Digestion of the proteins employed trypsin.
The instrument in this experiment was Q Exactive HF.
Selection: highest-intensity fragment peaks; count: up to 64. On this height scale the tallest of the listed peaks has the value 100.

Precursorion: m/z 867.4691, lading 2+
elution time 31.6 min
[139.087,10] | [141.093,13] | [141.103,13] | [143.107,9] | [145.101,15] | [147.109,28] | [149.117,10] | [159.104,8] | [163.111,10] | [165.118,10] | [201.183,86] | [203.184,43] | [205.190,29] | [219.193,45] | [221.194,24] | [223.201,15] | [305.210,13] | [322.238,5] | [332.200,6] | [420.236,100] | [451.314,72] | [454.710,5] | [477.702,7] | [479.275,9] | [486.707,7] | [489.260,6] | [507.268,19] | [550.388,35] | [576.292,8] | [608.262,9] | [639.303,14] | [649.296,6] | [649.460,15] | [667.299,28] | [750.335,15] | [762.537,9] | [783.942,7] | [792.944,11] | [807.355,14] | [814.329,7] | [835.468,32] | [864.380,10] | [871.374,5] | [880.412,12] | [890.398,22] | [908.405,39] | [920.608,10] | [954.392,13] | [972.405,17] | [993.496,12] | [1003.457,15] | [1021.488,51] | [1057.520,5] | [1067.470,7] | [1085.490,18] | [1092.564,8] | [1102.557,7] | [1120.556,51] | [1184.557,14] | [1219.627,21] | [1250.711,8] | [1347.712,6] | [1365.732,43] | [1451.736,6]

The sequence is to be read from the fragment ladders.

Converting the precursor at m/z 867.4691 (2+) to neutral mass gives 1732.924 Da.

From a start of water plus a proton (19.018), the y ions read from the C-terminal end:
y1 451.314: +432.296 = K(+304.21)
y2 550.388: +99.074 = V
y3 649.460: +99.072 = V
y4 762.537: +113.077 = L/I
y6 920.608: +158.071 = maybe A + S, or G + T; order not shown
The gap from the last y ion to the whole peptide (MH+) is 813.32, which corresponds to a gap that this step does not resolve

b ions, from the N-terminus, starting at a proton (1.007):
b1 420.236: +419.229 = D with the terminal +304.21
b2 507.268: +87.032 = S
b3 667.299: +160.031 = C(+57.02)
b4 814.329: +147.030 = M(+15.99)
b6 972.405: +158.076 = maybe A + S, or G + T; order not shown
b7 1085.490: +113.085 = L/I
b8 1184.557: +99.067 = V
Delta (MH+ - H2O - last b): 531.36 = maybe K(+304.21) + V; order not shown

What the steps support is (itraq8)-DSC(cam)M(ox)<158.076>LVVK(itraq8); they leave the rest open. Leu and Ile weigh the same, so both are written L.

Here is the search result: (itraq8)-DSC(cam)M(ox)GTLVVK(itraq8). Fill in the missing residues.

158.076 = GT (calculated 158.069)
The peptide's calculated mass is 1732.931 Da.

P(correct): 99%
Peak labels: 451.314 is y1+, 550.388 is y2+, 649.460 is y3+, 762.537 is y4+, 920.608 is y6+, 420.236 is b1+, 507.268 is b2+, 667.299 is b3+, 814.329 is b4+, 871.374 is b5+, 972.405 is b6+, 1085.490 is b7+, 1184.557 is b8+, 1250.711 is y9-CH4SO+, 489.260 is b2-H2O+, 649.296 is b3-H2O+, 750.335 is b4-CH4SO+, 807.355 is b5-CH4SO+, 908.405 is b6-CH4SO+, 954.392 is b6-H2O+, 1021.488 is b7-CH4SO+, 1067.470 is b7-H2O+, 1120.556 is b8-CH4SO+, 1219.627 is b9-CH4SO+, 479.275 is a2+, 639.303 is a3+, 835.468 is p-CH4SO++, 305.210 is whole tag